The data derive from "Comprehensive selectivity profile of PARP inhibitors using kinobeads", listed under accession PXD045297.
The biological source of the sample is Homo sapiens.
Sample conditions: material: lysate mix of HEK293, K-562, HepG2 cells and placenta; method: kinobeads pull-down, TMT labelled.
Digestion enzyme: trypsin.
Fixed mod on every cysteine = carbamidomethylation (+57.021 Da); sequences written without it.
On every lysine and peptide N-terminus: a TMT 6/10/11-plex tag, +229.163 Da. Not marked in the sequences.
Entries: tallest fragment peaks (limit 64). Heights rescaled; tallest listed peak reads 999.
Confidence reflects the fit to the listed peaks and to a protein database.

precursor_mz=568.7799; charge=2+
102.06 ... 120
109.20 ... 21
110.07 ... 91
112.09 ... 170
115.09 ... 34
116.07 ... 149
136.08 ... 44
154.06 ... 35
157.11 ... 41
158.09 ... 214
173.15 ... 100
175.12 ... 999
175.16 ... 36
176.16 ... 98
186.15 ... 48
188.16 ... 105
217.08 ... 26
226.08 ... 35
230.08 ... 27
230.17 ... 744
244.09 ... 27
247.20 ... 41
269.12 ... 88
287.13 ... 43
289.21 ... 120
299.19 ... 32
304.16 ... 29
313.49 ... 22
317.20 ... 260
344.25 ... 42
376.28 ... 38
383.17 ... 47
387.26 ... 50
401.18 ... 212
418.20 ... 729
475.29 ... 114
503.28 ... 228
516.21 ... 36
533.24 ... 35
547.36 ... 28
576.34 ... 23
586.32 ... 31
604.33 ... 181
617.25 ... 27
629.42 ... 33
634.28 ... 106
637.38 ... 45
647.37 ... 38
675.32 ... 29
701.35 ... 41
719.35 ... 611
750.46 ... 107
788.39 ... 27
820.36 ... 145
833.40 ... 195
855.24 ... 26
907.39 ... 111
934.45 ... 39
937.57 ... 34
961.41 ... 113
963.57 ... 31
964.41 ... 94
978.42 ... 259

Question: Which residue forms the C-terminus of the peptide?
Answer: Arginine, i.e. R.

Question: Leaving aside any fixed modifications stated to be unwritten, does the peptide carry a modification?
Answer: No modification to report.

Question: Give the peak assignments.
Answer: 175.12 (y1), 304.16 (y2), 418.20 (y3), 533.24 (y4), 634.28 (y5), 820.36 (y6), 317.20 (b1), 503.28 (b2), 604.33 (b3), 719.35 (b4), 833.40 (b5), 157.11 (y1-18), 158.09 (y1-17), 287.13 (y2-17), 401.18 (y3-17), 516.21 (y4-17), 617.25 (y5-17), 586.32 (b3-18), 701.35 (b4-18), 289.21 (a1), 475.29 (a2), 217.08 (TD internal), 226.08 (NE-18 internal), 230.08 (DN internal), 244.09 (NE internal), 102.06 (Imm-E), 112.09 (Imm-R-17), 230.17 (whole tag)

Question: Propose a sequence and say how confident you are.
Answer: SWTDNER 0.99

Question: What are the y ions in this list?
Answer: y1, y2, y3, y4, y5 and y6.